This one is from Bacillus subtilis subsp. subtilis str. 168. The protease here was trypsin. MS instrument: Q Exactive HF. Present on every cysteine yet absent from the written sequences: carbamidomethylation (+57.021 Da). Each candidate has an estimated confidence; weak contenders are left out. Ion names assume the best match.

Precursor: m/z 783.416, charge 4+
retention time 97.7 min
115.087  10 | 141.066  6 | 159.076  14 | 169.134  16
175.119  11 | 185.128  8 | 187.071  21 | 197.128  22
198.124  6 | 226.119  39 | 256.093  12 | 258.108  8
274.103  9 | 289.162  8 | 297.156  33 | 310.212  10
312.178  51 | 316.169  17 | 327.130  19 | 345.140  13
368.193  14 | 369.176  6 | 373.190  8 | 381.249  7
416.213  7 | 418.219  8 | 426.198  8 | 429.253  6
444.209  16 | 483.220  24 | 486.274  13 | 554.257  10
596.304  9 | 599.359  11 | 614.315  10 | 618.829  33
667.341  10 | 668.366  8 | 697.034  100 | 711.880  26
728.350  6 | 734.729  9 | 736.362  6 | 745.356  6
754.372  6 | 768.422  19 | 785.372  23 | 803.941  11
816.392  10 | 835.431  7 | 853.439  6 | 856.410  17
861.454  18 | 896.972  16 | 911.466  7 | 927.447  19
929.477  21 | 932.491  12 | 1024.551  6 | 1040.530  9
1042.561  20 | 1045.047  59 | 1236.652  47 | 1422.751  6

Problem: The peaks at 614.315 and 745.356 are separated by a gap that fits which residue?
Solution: A difference of 131.041 is observed; it matches methionine (M), residue mass 131.040.

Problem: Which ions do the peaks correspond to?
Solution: 159.076 = a2+ | 169.134 = int(VP-CO) | 175.119 = y1+ | 185.128 = int(AL) | 187.071 = b2+ | 197.128 = int(VP) | 198.124 = int(PQ-CO) | 226.119 = int(PQ) | 256.093 = b3-H2O+ | 258.108 = int(AAD) | 274.103 = b3+ | 297.156 = int(PQA) | 310.212 = int(PVI) | 312.178 = y2+ | 316.169 = int(LMA) | 327.130 = b4-H2O+ | 345.140 = b4+ | 368.193 = int(PQAA) | 373.190 = int(GLMA) | 381.249 = int(PVIA) | 416.213 = a5+ | 426.198 = b5-H2O+ | 429.253 = int(LMAL) | 444.209 = b5+ | 483.220 = b6-H2O+ | 554.257 = int(PQAADA) | 596.304 = b7-H2O+ | 614.315 = b7+ | 618.829 = y12++ | 668.366 = y13++ | 697.034 = y21+++ | 711.880 = y14++ | 728.350 = y6+ | 734.729 = y22+++ | 745.356 = b8+ | 768.422 = y15++ | 785.372 = y7+ | 803.941 = y16++ | 816.392 = b9+ | 856.410 = y8+ | 861.454 = y17++ | 896.972 = y18++ | 911.466 = b10-H2O+ | 927.447 = y9+ | 929.477 = b10+ | 932.491 = y19++ | 1024.551 = b11-H2O+ | 1040.530 = y10+ | 1042.561 = b11+ | 1045.047 = y21++ | 1236.652 = y12+ | 1422.751 = y14+

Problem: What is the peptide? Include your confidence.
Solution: GESAVGLMALIPQAADALSVPVIAAGGMIDHR
Estimated probability: 0.99

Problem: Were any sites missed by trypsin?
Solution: None present.

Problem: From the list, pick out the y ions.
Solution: y1, y2, y6, y7, y8, y9, y10, y12, y13, y14, y15, y16, y17, y18, y19, y21 and y22.

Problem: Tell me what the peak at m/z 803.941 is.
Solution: The ion y16++ accounts for m/z 803.941: the last 16 residues (ALSVPVIAAGGMIDHR), charge 2+.

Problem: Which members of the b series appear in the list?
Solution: b2, b3, b4, b5, b7, b8, b9, b10 and b11.